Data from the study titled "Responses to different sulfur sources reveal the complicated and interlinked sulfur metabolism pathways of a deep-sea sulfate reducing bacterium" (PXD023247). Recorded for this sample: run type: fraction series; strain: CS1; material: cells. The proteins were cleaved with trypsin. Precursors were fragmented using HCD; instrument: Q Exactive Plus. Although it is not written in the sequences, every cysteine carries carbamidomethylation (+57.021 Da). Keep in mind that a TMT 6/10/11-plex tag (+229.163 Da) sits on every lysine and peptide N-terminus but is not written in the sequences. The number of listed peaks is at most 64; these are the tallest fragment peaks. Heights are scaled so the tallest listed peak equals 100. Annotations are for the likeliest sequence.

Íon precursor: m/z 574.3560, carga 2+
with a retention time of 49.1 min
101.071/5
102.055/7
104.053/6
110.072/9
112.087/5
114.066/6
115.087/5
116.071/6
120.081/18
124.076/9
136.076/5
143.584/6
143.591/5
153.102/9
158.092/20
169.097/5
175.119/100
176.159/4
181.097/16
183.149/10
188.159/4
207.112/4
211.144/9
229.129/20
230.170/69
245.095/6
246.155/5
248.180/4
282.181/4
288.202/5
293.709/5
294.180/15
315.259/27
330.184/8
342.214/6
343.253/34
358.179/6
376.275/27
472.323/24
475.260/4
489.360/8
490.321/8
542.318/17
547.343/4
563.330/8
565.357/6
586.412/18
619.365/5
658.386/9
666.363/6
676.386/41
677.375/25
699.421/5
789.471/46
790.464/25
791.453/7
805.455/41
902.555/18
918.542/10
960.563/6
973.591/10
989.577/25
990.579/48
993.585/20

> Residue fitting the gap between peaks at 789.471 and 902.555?
Peak-to-peak difference 113.084; matches leucine or isoleucine (L/I), residue mass 113.084.

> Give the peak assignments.
102.06 → imm. E
112.09 → imm. R-NH3
120.08 → imm. F
158.09 → y1-NH3
175.12 → y1
229.13 → y2-NH3
230.17 → intact tag
246.16 → y2
315.26 → a1
342.21 → y3-NH3
343.25 → b1
472.32 → y4
490.32 → b2
547.34 → b3
658.39 → y6
676.39 → b4
789.47 → b5
805.46 → y7
902.56 → b6
973.59 → b7

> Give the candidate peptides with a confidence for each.
IFGELLAR (confidence 99%)

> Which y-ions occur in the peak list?
y1, y2, y4, y6 and y7.

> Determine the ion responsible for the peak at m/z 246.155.
Assignment for m/z 246.155: y2, i.e. the last 2 residues (AR), charge 1+.